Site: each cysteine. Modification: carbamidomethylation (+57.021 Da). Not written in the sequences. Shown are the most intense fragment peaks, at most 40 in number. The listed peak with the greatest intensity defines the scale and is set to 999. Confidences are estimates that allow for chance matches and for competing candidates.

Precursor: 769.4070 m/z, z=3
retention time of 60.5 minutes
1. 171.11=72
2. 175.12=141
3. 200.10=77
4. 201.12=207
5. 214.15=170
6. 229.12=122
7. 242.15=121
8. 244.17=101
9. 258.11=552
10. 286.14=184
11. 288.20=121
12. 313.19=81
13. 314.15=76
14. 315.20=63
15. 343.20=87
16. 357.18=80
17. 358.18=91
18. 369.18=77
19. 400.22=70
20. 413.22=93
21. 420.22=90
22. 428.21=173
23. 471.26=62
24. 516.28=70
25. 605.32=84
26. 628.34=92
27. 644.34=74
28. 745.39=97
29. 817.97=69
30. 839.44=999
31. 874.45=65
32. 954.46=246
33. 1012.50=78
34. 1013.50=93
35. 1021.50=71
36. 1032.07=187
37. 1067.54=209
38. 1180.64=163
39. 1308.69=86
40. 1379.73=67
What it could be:
- AADLGIDLSAAQLIDPHTSELR (prob. 99%)
Modified residues: none | Molecular formula: C99H164N28O35 | Theoretical neutral mass: 2305.1914 Da | Backbone bonds with an ion: 11 of 21
Peaks accounted for: 171.11 [internal LG], 175.12 [y1], 200.10 [internal AQ], 201.12 [internal LS], 214.15 [internal QL-CO], 229.12 [internal DL], 242.15 [internal QL], 258.11 [b3], 286.14 [internal DLG], 288.20 [y2], 313.19 [internal AQL], 343.20 [internal LSAA], 357.18 [internal ADLG], 400.22 [y3-NH3], 420.22 [y7++], 428.21 [b5], 605.32 [y5], 839.44 [y7], 874.45 [y16-H2O++], 954.46 [y8], 1067.54 [y9], 1180.64 [y10], 1308.69 [y11], 1379.73 [y12]

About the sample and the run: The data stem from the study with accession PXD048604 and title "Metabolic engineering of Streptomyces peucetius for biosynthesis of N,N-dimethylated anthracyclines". Derived from Streptomyces peucetius subsp. caesius. Protein digestion was performed with trypsin. Note that the data were acquired on Q Exactive HF with HCD fragmentation.